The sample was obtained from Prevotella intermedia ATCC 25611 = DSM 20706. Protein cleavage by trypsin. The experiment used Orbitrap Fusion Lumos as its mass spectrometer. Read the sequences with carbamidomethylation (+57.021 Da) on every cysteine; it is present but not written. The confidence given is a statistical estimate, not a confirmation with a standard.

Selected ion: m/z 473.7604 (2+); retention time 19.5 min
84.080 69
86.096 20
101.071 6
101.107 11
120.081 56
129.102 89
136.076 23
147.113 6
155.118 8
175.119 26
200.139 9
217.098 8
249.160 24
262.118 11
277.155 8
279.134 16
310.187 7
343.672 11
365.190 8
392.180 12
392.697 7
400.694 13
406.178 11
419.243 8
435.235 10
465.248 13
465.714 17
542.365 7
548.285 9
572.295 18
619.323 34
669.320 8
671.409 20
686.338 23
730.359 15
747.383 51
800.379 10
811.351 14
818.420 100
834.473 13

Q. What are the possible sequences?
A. KAQAELMR (0.99)

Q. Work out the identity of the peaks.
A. 84.08 (imm(K-NH3)); 86.10 (imm(L/I)); 101.07 (imm(Q)); 101.11 (a1); 175.12 (y1); 200.14 (b2); 310.19 (b3-H2O); 365.19 (y6-H2O²⁺); 419.24 (y3); 465.25 (prec-NH3²⁺); 548.29 (y4); 619.32 (y5); 730.36 (y6-NH3); 747.38 (y6); 818.42 (y7)